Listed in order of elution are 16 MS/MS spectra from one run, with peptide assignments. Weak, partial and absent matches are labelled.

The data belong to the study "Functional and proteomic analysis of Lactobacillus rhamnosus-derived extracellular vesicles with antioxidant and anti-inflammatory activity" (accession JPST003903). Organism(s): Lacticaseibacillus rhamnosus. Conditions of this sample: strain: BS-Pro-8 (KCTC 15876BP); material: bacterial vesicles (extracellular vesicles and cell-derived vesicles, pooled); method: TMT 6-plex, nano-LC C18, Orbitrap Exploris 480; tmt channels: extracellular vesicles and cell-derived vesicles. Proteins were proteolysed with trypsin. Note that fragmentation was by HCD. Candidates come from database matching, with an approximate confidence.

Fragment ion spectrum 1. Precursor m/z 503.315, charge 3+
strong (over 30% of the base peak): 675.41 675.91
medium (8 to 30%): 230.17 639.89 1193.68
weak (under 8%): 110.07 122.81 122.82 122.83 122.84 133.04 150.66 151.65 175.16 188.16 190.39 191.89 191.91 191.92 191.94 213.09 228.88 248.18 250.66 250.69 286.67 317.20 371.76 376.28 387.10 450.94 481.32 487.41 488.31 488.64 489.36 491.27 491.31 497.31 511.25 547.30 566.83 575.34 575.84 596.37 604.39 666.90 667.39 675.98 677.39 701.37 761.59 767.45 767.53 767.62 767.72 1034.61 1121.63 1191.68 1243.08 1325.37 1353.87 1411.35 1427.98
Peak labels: 376.28 [y1 +K[TMT6plex]], 604.39 [y3 +VE], 481.32 [y4²⁺ +K[TMT6plex]], 596.37 [y6²⁺ +TE], 317.20 [b1 +[TMT6plex]-S], 547.30 [b3 +TE], 566.83 [b6²⁺ +K[TMT6plex]VE], 497.31 [precursor-H2O³⁺], 230.17 [cleaved tag]
Putative IDs:
  [TMT6plex]-STEK[TMT6plex]VEK[TMT6plex] | 90%
Modifications: a TMT 6/10/11-plex tag on the N-terminus, a TMT 6/10/11-plex tag on K4 and a TMT 6/10/11-plex tag on K7 | Molecular formula: C58[13C]12H121N12[15N]3O20 | Calculated mass: 1506.9226 Da | Share of listed intensity explained: 13% | Cleavages seen: 4 of 6 | Taxon: Lacticaseibacillus rhamnosus

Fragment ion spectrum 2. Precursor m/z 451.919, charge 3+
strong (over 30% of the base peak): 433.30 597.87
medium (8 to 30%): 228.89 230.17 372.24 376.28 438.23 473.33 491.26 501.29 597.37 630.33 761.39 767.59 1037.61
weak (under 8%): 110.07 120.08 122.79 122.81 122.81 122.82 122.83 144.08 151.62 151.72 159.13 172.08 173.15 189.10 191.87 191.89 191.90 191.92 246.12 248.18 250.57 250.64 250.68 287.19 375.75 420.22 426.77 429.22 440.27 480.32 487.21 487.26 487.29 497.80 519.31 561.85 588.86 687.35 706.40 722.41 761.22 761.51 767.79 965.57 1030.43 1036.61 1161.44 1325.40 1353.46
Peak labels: 376.28 [y1 +K[TMT6plex]], 433.30 [y2 +G], 372.24 [b2 +[TMT6plex]-AA], 501.29 [b3 +E], 630.33 [b4 +E], 687.35 [b5 +G], 706.40 [y5-H2O], 120.08 [immonium F], 230.17 [cleaved tag]
Putative IDs:
  [TMT6plex]-AAEEGSFGK[TMT6plex] | 99%
Modifications: a TMT 6/10/11-plex tag on the N-terminus and a TMT 6/10/11-plex tag on K9 | Molecular formula: C54[13C]8H98N12[15N]2O19 | Calculated mass: 1352.7342 Da | Share of listed intensity explained: 25% | Cleavages seen: 6 of 8

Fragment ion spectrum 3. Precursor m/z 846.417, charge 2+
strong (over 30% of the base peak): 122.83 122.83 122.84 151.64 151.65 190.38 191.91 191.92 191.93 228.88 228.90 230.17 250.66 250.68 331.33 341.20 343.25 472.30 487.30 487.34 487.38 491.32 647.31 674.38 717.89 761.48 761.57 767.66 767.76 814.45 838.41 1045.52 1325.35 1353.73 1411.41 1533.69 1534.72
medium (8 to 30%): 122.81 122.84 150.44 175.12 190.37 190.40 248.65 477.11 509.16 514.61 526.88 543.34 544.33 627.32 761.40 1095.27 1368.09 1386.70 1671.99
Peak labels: 175.12 [y1 +R], 647.31 [y6], 343.25 [b1 +[TMT6plex]-L], 472.30 [b2 +E], 543.34 [b3 +A], 674.38 [b4 +M], 1045.52 [b8], 230.17 [cleaved tag]
Putative IDs:
  [TMT6plex]-LEAMQAGDGEAQSR | 90%
Modifications: a TMT 6/10/11-plex tag on the N-terminus | Molecular formula: C65[13C]4H115N20[15N]O26S | Calculated mass: 1690.8147 Da | Share of listed intensity explained: 15% | Cleavages seen: 6 of 13

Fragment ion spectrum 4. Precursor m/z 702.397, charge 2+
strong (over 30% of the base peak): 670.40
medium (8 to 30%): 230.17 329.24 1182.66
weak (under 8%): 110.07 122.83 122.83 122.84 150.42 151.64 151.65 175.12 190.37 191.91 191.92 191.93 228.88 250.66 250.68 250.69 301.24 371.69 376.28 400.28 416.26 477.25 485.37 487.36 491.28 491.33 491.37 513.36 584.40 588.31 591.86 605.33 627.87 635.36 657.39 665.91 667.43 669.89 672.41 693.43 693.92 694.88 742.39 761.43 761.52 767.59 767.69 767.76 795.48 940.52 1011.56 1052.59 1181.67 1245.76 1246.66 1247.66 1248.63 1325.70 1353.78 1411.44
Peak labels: 175.12 [y1 +R], 416.26 [y3 +QL], 329.24 [b1 +[TMT6plex]-V], 400.28 [b2 +A], 513.36 [b3 +L], 584.40 [b4 +A], 940.52 [y8-CH4SO], 1011.56 [y9-CH4SO], 667.43 [b5-CH4SO], 1052.59 [b8-CH4SO], 301.24 [a1], 485.37 [a3], 670.40 [precursor-CH4SO²⁺], 230.17 [cleaved tag]
Putative IDs:
  [TMT6plex]-VALAM[Oxidation]QEQLR | 90%
Modifications: a TMT 6/10/11-plex tag on the N-terminus and oxidation on M5 | Molecular formula: C57[13C]4H107N16[15N]O18S | Calculated mass: 1402.7805 Da | Share of listed intensity explained: 51% | Cleavages seen: 6 of 9 | Taxon: Lacticaseibacillus rhamnosus

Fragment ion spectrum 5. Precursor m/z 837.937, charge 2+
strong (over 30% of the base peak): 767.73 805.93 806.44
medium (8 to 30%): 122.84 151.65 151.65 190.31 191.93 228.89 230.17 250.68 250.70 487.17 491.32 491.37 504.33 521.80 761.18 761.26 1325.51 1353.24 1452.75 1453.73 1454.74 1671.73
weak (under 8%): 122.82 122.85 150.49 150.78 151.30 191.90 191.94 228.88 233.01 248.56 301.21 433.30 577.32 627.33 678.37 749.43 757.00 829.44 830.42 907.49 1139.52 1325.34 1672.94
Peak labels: 433.30 [y2 +GK[TMT6plex]], 504.33 [y3 +A], 749.43 [y5 +NM], 301.21 [b1 +[TMT6plex]-A], 577.32 [b3 +FE], 678.37 [b4 +T], 805.93 [precursor-CH4SO²⁺], 230.17 [cleaved tag], 806.44 [precursor-CH4SO²⁺ isotope]
Putative IDs:
  [TMT6plex]-AFETM[Oxidation]TNMAGK[TMT6plex] | 80%
  [TMT6plex]-AFETMTNM[Oxidation]AGK[TMT6plex] | 10%

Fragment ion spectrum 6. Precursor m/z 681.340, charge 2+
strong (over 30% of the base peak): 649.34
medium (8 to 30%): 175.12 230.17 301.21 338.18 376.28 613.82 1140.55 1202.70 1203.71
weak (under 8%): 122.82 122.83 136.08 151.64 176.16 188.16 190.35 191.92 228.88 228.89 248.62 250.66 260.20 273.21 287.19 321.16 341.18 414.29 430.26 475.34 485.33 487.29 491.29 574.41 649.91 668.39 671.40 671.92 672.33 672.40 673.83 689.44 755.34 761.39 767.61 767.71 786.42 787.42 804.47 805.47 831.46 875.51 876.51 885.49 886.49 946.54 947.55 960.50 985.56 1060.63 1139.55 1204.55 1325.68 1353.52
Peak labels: 175.12 [y1 +R], 338.18 [y2 +Y], 287.19 [b1 +[TMT6plex]-G], 321.16 [y2-NH3], 668.39 [b5-CH4SO], 831.46 [b6-CH4SO], 960.50 [b7-CH4SO], 649.34 [precursor-CH4SO²⁺], 672.33 [precursor-H2O²⁺], 136.08 [immonium Y], 230.17 [cleaved tag]
Putative IDs:
  [TMT6plex]-GM[Oxidation]NLAYEYR | 90%
Modifications: a TMT 6/10/11-plex tag on the N-terminus and oxidation on M2 | Molecular formula: C57[13C]4H93N14[15N]O18S | Calculated mass: 1360.6648 Da | Share of listed intensity explained: 41% | Cleavages seen: 3 of 8 | Taxon: Lacticaseibacillus rhamnosus
Looks chimeric with: [TMT6plex]-ALAADDVVK[TMT6plex], 2+, precursor 680.41. Ions: 376.28 [y1], 414.29 [b2], 475.34 [y2], 485.33 [b3], 574.41 [y3], 671.40 [b5], 689.44 [y4], 786.42 [b6], 804.47 [y5], 875.51 [y6], 885.49 [b7], 946.54 [y7]

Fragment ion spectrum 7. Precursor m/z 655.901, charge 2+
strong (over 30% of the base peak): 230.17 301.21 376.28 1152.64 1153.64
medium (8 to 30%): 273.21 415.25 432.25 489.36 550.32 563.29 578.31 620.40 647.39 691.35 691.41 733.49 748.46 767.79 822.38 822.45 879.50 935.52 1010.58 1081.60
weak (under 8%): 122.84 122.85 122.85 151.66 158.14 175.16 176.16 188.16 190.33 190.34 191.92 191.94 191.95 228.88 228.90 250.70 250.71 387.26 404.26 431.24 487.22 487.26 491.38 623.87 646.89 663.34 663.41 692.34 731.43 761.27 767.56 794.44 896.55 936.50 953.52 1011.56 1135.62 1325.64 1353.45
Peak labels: 376.28 [y1 +K[TMT6plex]], 489.36 [y2 +L], 620.40 [y3 +M], 733.49 [y4 +I], 896.55 [y5 +Y], 301.21 [b1 +[TMT6plex]-A], 415.25 [b2 +N], 578.31 [b3 +Y], 935.52 [b6 +IML], 273.21 [a1], 387.26 [a2], 550.32 [a3], 646.89 [precursor-H2O²⁺], 647.39 [precursor-NH3²⁺], 230.17 [cleaved tag]
Putative IDs:
  [TMT6plex]-ANYIMLK[TMT6plex] | 99%
Modifications: a TMT 6/10/11-plex tag on the N-terminus and a TMT 6/10/11-plex tag on K7 | Molecular formula: C55[13C]8H105N11[15N]2O14S | Calculated mass: 1309.7834 Da | Share of listed intensity explained: 42% | Cleavages seen: 6 of 6 | Taxon: Lacticaseibacillus rhamnosus
Looks chimeric with: [TMT6plex]-AMMQMIK[TMT6plex], 2+, precursor 655.87. Ions: 432.25 [b2], 563.29 [b3], 691.35 [b4], 748.46 [y4], 822.38 [b5], 879.50 [y5]

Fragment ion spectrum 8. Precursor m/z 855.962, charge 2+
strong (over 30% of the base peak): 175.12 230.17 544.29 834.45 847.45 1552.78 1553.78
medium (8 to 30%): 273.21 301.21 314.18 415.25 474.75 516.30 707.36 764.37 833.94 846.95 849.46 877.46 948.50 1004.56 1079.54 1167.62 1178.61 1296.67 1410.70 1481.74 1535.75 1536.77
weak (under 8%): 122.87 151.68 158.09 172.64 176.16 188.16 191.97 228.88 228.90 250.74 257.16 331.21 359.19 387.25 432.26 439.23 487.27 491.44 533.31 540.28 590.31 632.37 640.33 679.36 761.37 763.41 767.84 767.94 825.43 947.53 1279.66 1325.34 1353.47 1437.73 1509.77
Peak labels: 175.12 [y1 +R], 331.21 [y3 +GV], 432.26 [y4 +T], 533.31 [y5 +T], 632.37 [y6 +V], 763.41 [y7 +M], 834.45 [y8 +A], 947.53 [y9 +I], 1004.56 [y10 +G], 1167.62 [y11 +Y], 1296.67 [y12 +E], 1410.70 [y13 +N], 301.21 [b1 +[TMT6plex]-A], 415.25 [b2 +N], 544.29 [b3 +E], 707.36 [b4 +Y], 764.37 [b5 +G], 877.46 [b6 +I], 948.50 [b7 +A], 1079.54 [b8 +M], 1178.61 [b9 +V], 1279.66 [b10 +T], 1437.73 [b12 +TG], 158.09 [y1-NH3], 257.16 [y2-NH3], 314.18 [y3-NH3], 273.21 [a1], 387.25 [a2], 516.30 [a3], 679.36 [a4], 849.46 [a6], 846.95 [precursor-H2O²⁺], 847.45 [precursor-NH3²⁺], 359.19 [VTTG internal], 230.17 [cleaved tag]
Putative IDs:
  [TMT6plex]-ANEYGIAMVTTGVR | 99%
Modifications: a TMT 6/10/11-plex tag on the N-terminus | Molecular formula: C71[13C]4H124N19[15N]O23S | Calculated mass: 1709.8973 Da | Share of listed intensity explained: 65% | Cleavages seen: 13 of 13 | Taxon: Lacticaseibacillus rhamnosus

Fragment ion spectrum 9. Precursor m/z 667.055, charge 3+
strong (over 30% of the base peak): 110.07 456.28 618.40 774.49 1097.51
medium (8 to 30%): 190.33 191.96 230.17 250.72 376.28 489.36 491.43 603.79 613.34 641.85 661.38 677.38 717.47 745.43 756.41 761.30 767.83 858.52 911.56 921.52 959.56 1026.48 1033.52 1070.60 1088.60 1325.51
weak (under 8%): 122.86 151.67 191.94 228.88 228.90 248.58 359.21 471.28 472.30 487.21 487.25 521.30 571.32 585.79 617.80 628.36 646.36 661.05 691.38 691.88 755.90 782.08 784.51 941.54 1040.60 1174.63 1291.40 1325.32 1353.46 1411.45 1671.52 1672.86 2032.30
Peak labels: 376.28 [y1 +K[TMT6plex]], 489.36 [y2 +L], 618.40 [y3 +E], 717.47 [y4 +V], 774.49 [y5 +G], 911.56 [y6 +H], 456.28 [y6²⁺], 1040.60 [y7 +E], 571.32 [y8²⁺ +T], 359.21 [b1 +[TMT6plex]-E], 472.30 [b2 +I], 646.36 [b4 +SS], 745.43 [b5 +V], 858.52 [b6 +L], 959.56 [b7 +T], 1088.60 [b8 +E], 613.34 [b9²⁺ +H], 641.85 [b10²⁺ +G], 691.38 [b11²⁺ +V], 755.90 [b12²⁺ +E], 628.36 [b4-H2O], 941.54 [b7-H2O], 1070.60 [b8-H2O], 661.05 [precursor-H2O³⁺], 661.38 [precursor-NH3³⁺], 110.07 [immonium H], 230.17 [cleaved tag], 691.88 [b11²⁺ isotope], 756.41 [b12²⁺ isotope]
Putative IDs:
  [TMT6plex]-EISSVLTEHGVELK[TMT6plex] | 99%
Modifications: a TMT 6/10/11-plex tag on the N-terminus and a TMT 6/10/11-plex tag on K14 | Molecular formula: C83[13C]8H153N19[15N]2O28 | Calculated mass: 1998.1403 Da | Share of listed intensity explained: 63% | Cleavages seen: 12 of 13

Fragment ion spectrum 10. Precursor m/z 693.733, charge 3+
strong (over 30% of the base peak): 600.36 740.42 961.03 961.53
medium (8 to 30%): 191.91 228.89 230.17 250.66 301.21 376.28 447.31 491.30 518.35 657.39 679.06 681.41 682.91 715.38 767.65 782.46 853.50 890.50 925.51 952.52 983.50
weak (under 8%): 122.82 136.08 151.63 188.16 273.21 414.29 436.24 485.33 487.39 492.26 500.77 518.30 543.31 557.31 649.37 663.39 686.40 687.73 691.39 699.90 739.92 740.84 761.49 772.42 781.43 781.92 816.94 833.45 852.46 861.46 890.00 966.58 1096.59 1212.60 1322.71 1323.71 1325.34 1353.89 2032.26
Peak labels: 376.28 [y1 +K[TMT6plex]], 447.31 [y2 +A], 518.35 [y3 +A], 681.41 [y4 +Y], 782.46 [y5 +T], 853.50 [y6 +A], 966.58 [y7 +L], 682.91 [y10²⁺ +REL], 740.42 [y11²⁺ +D], 833.45 [y13²⁺ +AD], 890.00 [y14²⁺ +L], 301.21 [b1 +[TMT6plex]-A], 414.29 [b2 +L], 485.33 [b3 +A], 600.36 [b4 +D], 715.38 [b5 +D], 436.24 [b6²⁺ +R], 500.77 [b7²⁺ +E], 557.31 [b8²⁺ +L], 649.37 [b10²⁺ +LA], 699.90 [b11²⁺ +T], 781.43 [b12²⁺ +Y], 816.94 [b13²⁺ +A], 852.46 [b14²⁺ +A], 983.50 [b7-NH3], 492.26 [b7-NH3²⁺], 1096.59 [b8-NH3], 772.42 [b12-H2O²⁺], 273.21 [a1], 687.73 [precursor-H2O³⁺], 136.08 [immonium Y], 230.17 [cleaved tag], 890.50 [y14²⁺ isotope]
Putative IDs:
  [TMT6plex]-ALADDRELLATYAAK[TMT6plex] | 99%
Modifications: a TMT 6/10/11-plex tag on the N-terminus and a TMT 6/10/11-plex tag on K15 | Molecular formula: C87[13C]8H157N21[15N]2O28 | Calculated mass: 2078.1777 Da | Share of listed intensity explained: 55% | Cleavages seen: 14 of 14

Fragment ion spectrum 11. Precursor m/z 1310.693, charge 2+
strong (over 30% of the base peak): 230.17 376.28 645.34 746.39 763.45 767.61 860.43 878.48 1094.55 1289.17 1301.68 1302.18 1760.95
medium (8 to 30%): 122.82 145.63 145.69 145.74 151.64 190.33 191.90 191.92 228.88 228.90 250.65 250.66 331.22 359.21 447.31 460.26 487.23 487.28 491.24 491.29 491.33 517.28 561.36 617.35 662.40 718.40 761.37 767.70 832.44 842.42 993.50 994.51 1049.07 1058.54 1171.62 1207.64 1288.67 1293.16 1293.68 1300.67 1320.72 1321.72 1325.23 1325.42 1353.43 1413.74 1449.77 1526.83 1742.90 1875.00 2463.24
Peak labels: 376.28 [y1 +K[TMT6plex]], 447.31 [y2 +A], 561.36 [y3 +N], 662.40 [y4 +T], 763.45 [y5 +T], 878.48 [y6 +D], 993.50 [y7 +D], 1094.55 [y8 +T], 1207.64 [y9 +L], 1320.72 [y10 +L], 1449.77 [y11 +E], 1760.95 [y14 +PTL], 1875.00 [y15 +N], 359.21 [b1 +[TMT6plex]-E], 460.26 [b2 +T], 517.28 [b3 +G], 645.34 [b4 +Q], 746.39 [b5 +T], 860.43 [b6 +N], 1058.54 [b8 +PT], 1171.62 [b9 +L], 1300.67 [b10 +E], 1413.74 [b11 +L], 1526.83 [b12 +L], 1742.90 [b14 +TD], 842.42 [b6-H2O], 331.22 [a1], 617.35 [a4], 718.40 [a5], 832.44 [a6], 1301.68 [precursor-H2O²⁺], 1302.18 [precursor-NH3²⁺], 230.17 [cleaved tag], 994.51 [y7 isotope], 1321.72 [y10 isotope]
Putative IDs:
  [TMT6plex]-ETGQTNPTLELLTDDTTNAK[TMT6plex] | 99%
Modifications: a TMT 6/10/11-plex tag on the N-terminus and a TMT 6/10/11-plex tag on K20 | Molecular formula: C105[13C]8H188N26[15N]2O42 | Calculated mass: 2619.3645 Da | Share of listed intensity explained: 70% | Cleavages seen: 18 of 19

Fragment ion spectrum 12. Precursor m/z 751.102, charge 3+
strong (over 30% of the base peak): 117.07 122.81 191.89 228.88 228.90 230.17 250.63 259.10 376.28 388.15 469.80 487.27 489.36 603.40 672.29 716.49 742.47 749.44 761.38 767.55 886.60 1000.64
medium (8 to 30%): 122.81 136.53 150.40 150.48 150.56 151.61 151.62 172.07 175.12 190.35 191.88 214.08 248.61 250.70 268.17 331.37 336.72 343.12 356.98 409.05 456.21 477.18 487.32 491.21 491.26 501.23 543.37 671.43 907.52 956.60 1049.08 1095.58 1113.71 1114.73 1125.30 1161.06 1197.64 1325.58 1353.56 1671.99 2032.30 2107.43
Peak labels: 175.12 [y1 +R], 749.44 [y7], 907.52 [y9 +SA], 1095.58 [y11 +ST], 543.37 [b3 +[TMT6plex]-TVI], 671.43 [b4 +Q], 742.47 [b5 +A], 956.60 [b7 +LT], 230.17 [cleaved tag]
Putative IDs:
  [TMT6plex]-TVIQALTVTSTSAPAVLGHR | 90%
Modifications: a TMT 6/10/11-plex tag on the N-terminus | Molecular formula: C96[13C]4H172N27[15N]O30 | Calculated mass: 2250.2899 Da | Share of listed intensity explained: 14% | Cleavages seen: 8 of 19

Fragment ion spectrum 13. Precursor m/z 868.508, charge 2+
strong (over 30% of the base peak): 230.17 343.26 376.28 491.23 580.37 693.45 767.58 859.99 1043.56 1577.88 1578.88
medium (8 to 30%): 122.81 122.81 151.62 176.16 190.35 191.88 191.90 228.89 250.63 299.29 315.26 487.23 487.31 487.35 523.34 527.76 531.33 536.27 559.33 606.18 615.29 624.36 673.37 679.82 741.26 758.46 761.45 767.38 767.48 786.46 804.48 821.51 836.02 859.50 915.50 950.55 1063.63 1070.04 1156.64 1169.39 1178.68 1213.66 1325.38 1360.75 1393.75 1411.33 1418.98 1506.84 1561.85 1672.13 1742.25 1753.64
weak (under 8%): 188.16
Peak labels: 376.28 [y1 +K[TMT6plex]], 523.34 [y2 +F], 580.37 [y3 +G], 693.45 [y4 +L], 821.51 [y5 +Q], 950.55 [y6 +E], 1063.63 [y7 +L], 1393.75 [y10 +SEN], 343.26 [b1 +[TMT6plex]-L], 559.33 [b3 +SE], 673.37 [b4 +N], 786.46 [b5 +L], 915.50 [b6 +E], 1043.56 [b7 +Q], 1156.64 [b8 +L], 1213.66 [b9 +G], 1360.75 [b10 +F], 804.48 [y5-NH3], 315.26 [a1], 531.33 [a3], 758.46 [a5], 859.50 [precursor-H2O²⁺], 859.99 [precursor-NH3²⁺], 230.17 [cleaved tag]
Putative IDs:
  [TMT6plex]-LSENLEQLGFK[TMT6plex] | 99%
Modifications: a TMT 6/10/11-plex tag on the N-terminus and a TMT 6/10/11-plex tag on K11 | Molecular formula: C73[13C]8H132N16[15N]2O23 | Calculated mass: 1734.9922 Da | Share of listed intensity explained: 51% | Cleavages seen: 9 of 10 | Taxon: Lacticaseibacillus rhamnosus

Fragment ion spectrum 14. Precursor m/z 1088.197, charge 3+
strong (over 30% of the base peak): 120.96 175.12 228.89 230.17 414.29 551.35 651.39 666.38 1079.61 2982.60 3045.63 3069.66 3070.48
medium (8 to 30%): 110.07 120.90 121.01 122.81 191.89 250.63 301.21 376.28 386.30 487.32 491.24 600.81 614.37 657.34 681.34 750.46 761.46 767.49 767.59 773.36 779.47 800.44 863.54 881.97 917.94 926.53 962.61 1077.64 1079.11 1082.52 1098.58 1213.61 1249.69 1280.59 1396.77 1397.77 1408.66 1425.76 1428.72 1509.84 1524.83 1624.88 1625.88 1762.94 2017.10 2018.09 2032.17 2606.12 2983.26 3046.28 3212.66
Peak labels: 175.12 [y1 +R], 681.34 [y5], 1280.59 [y10], 1408.66 [y11 +Q], 773.36 [y12²⁺ +H], 917.94 [y15²⁺ +FAA], 301.21 [b1 +[TMT6plex]-A], 414.29 [b2 +L], 614.37 [b4 +AE], 800.44 [b6 +AD], 1428.72 [b12], 3070.48 [b26-H2O], 386.30 [a2], 1082.52 [precursor-NH3³⁺], 110.07 [immonium H], 230.17 [cleaved tag]
Putative IDs:
  [TMT6plex]-ALAEADQTNGLDFAAHQQELNDFMIDR | 90%
Modifications: a TMT 6/10/11-plex tag on the N-terminus | Molecular formula: C137[13C]4H217N38[15N]O48S | Calculated mass: 3261.5563 Da | Share of listed intensity explained: 27% | Cleavages seen: 10 of 26 | Taxon: Lacticaseibacillus rhamnosus
Looks chimeric with: [TMT6plex]-AIHDLFGDDVLVSSTK[TMT6plex], 2+, precursor 1088.11. Ions: 376.28 [y1], 551.35 [b3], 651.39 [y4], 666.38 [b4], 750.46 [y5], 779.47 [b5], 863.54 [y6], 926.53 [b6], 962.61 [y7], 1077.64 [y8], 1098.58 [b8], 1213.61 [b9], 1249.69 [y10], 1396.77 [y11], 1425.76 [b11], 1509.84 [y12], 1524.83 [b12], 1624.88 [y13]

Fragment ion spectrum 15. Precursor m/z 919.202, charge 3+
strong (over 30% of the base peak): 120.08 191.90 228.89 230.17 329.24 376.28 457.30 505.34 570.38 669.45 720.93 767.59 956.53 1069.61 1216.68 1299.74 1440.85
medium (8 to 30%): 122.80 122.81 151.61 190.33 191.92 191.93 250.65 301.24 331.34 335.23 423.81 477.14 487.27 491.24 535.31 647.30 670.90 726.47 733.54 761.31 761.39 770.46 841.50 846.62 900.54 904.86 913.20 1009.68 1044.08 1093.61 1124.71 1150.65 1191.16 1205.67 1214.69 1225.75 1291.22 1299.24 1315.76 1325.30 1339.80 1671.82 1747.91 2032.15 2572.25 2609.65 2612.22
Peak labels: 376.28 [y1 +K[TMT6plex]], 733.54 [y2 +K[TMT6plex]], 846.62 [y3 +L], 423.81 [y3²⁺], 1009.68 [y4 +Y], 505.34 [y4²⁺], 1124.71 [y5 +D], 1225.75 [y6 +T], 1339.80 [y7 +N], 1440.85 [y8 +T], 720.93 [y8²⁺], 770.46 [y9²⁺ +V], 900.54 [y11²⁺ +LF], 1044.08 [y14²⁺ +GDD], 1093.61 [y15²⁺ +V], 329.24 [b1 +[TMT6plex]-V], 457.30 [b2 +Q], 570.38 [b3 +I], 669.45 [b4 +V], 726.47 [b5 +G], 841.50 [b6 +D], 956.53 [b7 +D], 1069.61 [b8 +L], 1216.68 [b9 +F], 1315.76 [b10 +V], 1205.67 [y17-NH3²⁺], 301.24 [a1], 913.20 [precursor-H2O³⁺], 120.08 [immonium F], 230.17 [cleaved tag]
Putative IDs:
  [TMT6plex]-VQIVGDDLFVTNTDYLK[TMT6plex]K[TMT6plex] | 99%
Modifications: a TMT 6/10/11-plex tag on the N-terminus, a TMT 6/10/11-plex tag on K17 and a TMT 6/10/11-plex tag on K18 | Molecular formula: C118[13C]12H210N25[15N]3O36 | Calculated mass: 2754.5776 Da | Share of listed intensity explained: 60% | Cleavages seen: 17 of 17 | Taxon: Lacticaseibacillus rhamnosus

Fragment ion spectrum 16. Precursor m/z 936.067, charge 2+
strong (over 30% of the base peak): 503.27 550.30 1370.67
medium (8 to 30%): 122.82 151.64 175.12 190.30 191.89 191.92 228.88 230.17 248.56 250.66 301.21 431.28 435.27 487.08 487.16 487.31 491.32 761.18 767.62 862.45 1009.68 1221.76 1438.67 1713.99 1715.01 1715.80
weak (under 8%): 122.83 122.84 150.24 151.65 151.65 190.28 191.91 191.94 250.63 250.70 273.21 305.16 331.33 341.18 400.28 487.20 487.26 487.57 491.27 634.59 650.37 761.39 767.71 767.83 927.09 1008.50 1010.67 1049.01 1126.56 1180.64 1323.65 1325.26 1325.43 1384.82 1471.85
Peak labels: 175.12 [y1 +R], 1009.68 [y9], 1221.76 [y11 +PD], 1384.82 [y12 +Y], 1471.85 [y13 +S], 400.28 [b2 +[TMT6plex]-GI], 487.31 [b3 +S], 650.37 [b4 +Y], 862.45 [b6 +PD], 230.17 [cleaved tag]
Putative IDs:
  [TMT6plex]-GISYPDITLLPILAR | 90%
Modifications: a TMT 6/10/11-plex tag on the N-terminus | Molecular formula: C85[13C]4H148N19[15N]O23 | Calculated mass: 1870.1131 Da | Share of listed intensity explained: 15% | Cleavages seen: 5 of 14